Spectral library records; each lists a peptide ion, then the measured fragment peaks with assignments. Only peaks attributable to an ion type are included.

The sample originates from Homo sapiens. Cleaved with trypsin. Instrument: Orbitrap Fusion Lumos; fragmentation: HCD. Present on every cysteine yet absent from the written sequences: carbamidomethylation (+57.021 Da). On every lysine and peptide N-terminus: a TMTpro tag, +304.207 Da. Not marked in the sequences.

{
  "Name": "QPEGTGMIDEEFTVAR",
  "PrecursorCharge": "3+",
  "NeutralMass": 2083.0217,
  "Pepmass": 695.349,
  "mass_to_charge": [433.273, 966.451, 874.458, 1079.535, 851.424, 593.339, 1005.498, 722.382, 659.368, 446.271, 716.389, 175.119, 1268.600, 246.155, 227.102, 345.224, 817.436, 1267.597, 405.277, 284.123, 1210.575, 856.445, 199.107, 120.081, 833.414, 1426.667, 374.119, 977.506, 948.441, 245.076, 1425.669, 360.156, 704.372, 229.129, 442.192, 987.489, 217.082],
  "h": [100, 76, 43, 36, 27, 25, 22, 21, 17, 14, 11, 10, 10, 10, 9, 8, 8, 8, 7, 7, 7, 7, 6, 6, 6, 6, 5, 5, 5, 4, 4, 3, 3, 3, 3, 3, 3],
  "ion": ["b1", "y8", "b6", "y9", "y7", "y5", "b7", "y6", "b3", "y4", "b4", "y1", "y11 13C", "y2", "internal PE", "y3", "b5", "y11", "a1", "internal PEG", "y10", "b6-H2O", "internal PE-CO", "F immonium", "y7-H2O", "y13 13C", "internal DEE", "a7", "y8-H2O", "internal DE", "y13", "internal MID", "y6-H2O", "y2-NH3", "internal PEGTG", "b7-H2O", "internal DE-CO"]
}
Probability: 0.99

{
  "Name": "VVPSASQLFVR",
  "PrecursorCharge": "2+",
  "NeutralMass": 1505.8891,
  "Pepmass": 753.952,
  "mass_to_charge": [404.283, 503.351, 1004.551, 175.119, 305.214, 120.081, 376.288, 1103.620, 758.474, 973.565],
  "h": [100, 72, 56, 40, 32, 28, 27, 26, 7, 7],
  "ion": ["b1", "b2", "y9", "y1", "tag ion", "F immonium", "a1", "y10", "b5", "b7"]
}
Probability: 0.99